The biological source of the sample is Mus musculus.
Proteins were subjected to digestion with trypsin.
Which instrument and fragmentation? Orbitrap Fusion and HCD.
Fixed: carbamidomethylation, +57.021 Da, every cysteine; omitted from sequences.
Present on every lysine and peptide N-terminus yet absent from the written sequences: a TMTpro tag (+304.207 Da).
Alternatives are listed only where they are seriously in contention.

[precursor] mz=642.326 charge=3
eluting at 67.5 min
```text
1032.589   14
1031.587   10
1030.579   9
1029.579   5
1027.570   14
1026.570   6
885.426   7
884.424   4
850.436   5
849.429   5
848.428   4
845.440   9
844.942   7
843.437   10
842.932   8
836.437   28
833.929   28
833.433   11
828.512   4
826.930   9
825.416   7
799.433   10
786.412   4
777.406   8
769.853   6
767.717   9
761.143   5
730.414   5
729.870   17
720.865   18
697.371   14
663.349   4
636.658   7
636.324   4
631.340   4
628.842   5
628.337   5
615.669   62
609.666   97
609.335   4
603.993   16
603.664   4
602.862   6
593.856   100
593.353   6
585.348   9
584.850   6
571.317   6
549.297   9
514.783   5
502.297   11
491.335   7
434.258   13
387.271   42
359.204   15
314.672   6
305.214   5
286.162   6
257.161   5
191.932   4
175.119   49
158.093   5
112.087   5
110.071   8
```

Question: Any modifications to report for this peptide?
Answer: Yes, the peptide carries phosphorylation on S7.

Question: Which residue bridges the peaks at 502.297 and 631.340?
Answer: The residue mass of glutamate (E) is 129.043, which matches the gap of 129.043.

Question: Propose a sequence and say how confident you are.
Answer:
1. EHGPFRS(ph)VEDLVR - confident

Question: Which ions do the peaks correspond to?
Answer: imm H at 110.071, imm R-17 at 112.087, y_1-17 at 158.093, y_1 at 175.119, y_2-17 at 257.161, b_2^2 at 286.162, whole tag at 305.214, b_3^2 at 314.672, y_3 at 387.271, b_1 at 434.258, y_4 at 502.297, b_6^2 at 514.783, b_7-98^2 at 549.297, b_2 at 571.317, precursor-98^3 at 609.666, b_3 at 628.337, y_11-98^2 at 628.842, y_5 at 631.340, precursor-18^3 at 636.324, precursor-18^3 M+1 at 636.658, b_9-98^2 at 663.349, y_12-98^2 at 697.371, b_10-98^2 at 720.865, y_6 at 730.414, b_10^2 at 769.853, b_11-98^2 at 777.406, y_7-98 at 799.433